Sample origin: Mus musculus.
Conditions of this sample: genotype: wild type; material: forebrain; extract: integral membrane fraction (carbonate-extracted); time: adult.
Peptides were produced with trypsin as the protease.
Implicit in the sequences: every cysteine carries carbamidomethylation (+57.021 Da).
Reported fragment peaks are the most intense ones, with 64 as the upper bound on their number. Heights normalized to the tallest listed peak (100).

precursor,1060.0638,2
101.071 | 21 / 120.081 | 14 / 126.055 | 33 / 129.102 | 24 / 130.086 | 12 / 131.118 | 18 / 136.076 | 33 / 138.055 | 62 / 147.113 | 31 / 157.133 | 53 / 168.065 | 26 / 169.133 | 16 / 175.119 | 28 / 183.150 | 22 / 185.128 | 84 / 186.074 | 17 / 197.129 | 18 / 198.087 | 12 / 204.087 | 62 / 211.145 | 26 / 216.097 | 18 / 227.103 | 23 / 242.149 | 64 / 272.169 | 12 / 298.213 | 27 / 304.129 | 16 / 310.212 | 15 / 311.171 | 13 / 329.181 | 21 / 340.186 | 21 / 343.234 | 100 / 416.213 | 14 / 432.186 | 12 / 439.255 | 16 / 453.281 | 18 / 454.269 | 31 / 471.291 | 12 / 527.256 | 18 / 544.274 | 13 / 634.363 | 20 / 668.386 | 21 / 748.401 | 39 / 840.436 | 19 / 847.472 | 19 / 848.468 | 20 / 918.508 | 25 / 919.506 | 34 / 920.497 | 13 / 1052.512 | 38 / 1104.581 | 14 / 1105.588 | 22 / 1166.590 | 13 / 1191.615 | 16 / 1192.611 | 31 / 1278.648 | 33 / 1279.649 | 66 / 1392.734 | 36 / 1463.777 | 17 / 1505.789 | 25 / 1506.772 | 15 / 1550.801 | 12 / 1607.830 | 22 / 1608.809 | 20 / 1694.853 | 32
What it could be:
- AIIQSGSALSSWAVNYQPVK	99%
Mods: none | Calculated mass: 2118.1110 Da | Mass error: +1.0 ppm | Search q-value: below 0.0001 | Residues the ladder does not order: A1-I2, Q4-L9, P18-V19
Ion assignments: {"101.071": "immonium Q", "129.102": "y1-H2O", "130.086": "y1-NH3", "136.076": "immonium Y", "147.113": "y1", "157.133": "a2", "185.128": "b2", "198.087": "int GSA-H2O", "216.097": "int GSA", "298.213": "b3", "311.171": "int IQS-H2O", "329.181": "int IQS", "343.234": "y3", "432.186": "int SSWA", "453.281": "y4-H2O", "454.269": "y4-NH3", "471.291": "y4", "634.363": "y5", "748.401": "y6", "847.472": "y7", "848.468": "y7 M+1", "918.508": "y8", "1104.581": "y9", "1191.615": "y10", "1278.648": "y11"}